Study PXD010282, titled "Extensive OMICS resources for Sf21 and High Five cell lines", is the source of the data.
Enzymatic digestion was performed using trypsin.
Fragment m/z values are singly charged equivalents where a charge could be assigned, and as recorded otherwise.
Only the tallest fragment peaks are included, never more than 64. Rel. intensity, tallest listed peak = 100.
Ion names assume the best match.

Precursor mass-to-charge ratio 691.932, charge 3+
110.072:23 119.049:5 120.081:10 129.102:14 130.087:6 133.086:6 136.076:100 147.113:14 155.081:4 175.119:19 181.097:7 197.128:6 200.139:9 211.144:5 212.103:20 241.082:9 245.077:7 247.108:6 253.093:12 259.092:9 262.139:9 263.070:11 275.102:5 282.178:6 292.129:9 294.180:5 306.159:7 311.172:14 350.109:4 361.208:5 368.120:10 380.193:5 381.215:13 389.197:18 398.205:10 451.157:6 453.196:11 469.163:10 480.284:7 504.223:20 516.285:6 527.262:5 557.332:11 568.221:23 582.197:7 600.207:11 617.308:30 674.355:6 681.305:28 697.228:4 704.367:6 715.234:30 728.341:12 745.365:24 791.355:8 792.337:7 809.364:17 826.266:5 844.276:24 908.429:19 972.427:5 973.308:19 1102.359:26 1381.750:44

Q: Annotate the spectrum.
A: {"136.076": "imm(Y)", "715.234": "b6", "617.308": "y5-64", "681.305": "y5", "1102.359": "b9", "745.365": "y6-64", "844.276": "b7", "568.221": "y4", "110.072": "imm(H)", "504.223": "y4-64", "908.429": "y7-64", "175.119": "y1", "389.197": "y3-64", "809.364": "y6", "253.093": "b2", "600.207": "b5", "263.070": "internal DM[Oxidation]", "453.196": "y3", "469.163": "b4", "368.120": "b3", "259.092": "internal EE", "241.082": "internal EE-18", "292.129": "internal YQ", "791.355": "y6-18", "792.337": "y6-17", "245.077": "internal DE", "306.159": "y2", "582.197": "b5-18", "451.157": "b4-18", "972.427": "y7", "826.266": "b7-18", "697.228": "b6-18", "350.109": "b3-18"}

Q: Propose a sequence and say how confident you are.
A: HDDTMDEEEYQLDM[Oxidation]MR [90%] or HDDTMDEEEYQLDMM[Oxidation]R [10%]